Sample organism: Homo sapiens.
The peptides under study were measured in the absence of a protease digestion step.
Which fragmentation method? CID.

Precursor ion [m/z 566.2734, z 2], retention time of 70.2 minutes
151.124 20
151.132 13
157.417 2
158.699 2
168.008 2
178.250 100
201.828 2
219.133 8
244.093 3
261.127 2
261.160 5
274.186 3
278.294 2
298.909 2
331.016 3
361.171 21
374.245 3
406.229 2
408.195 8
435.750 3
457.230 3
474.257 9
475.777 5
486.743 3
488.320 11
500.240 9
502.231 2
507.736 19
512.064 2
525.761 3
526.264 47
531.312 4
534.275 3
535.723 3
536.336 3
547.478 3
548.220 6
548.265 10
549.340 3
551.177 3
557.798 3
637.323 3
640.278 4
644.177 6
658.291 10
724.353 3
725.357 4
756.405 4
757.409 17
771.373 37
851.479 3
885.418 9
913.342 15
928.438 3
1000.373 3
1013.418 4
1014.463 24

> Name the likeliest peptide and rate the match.
FLM[+15.9949]SYLNEV
Probability correct: 0.99
Other candidates: none found

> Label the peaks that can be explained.
771.373: b6, 1014.463: b8, 361.171: y3, 658.291: b5, 885.418: b7, 474.257: y4, 408.195: b3, 261.160: b2, 640.278: b5-H2O, 724.353: y6, 534.275: prec-CH4SO++, 637.323: y5, 457.230: y4-NH3

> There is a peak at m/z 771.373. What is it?
The peak at m/z 771.373 is assigned to b6, which represents the first 6 residues (FLMSYL), charge 1+.

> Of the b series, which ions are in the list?
b2, b3, b5, b6, b7 and b8.

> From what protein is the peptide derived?
Transforming growth factor-beta receptor-associated protein 1 (TGFBRAP1, Q8WUH2), residues 427 to 435.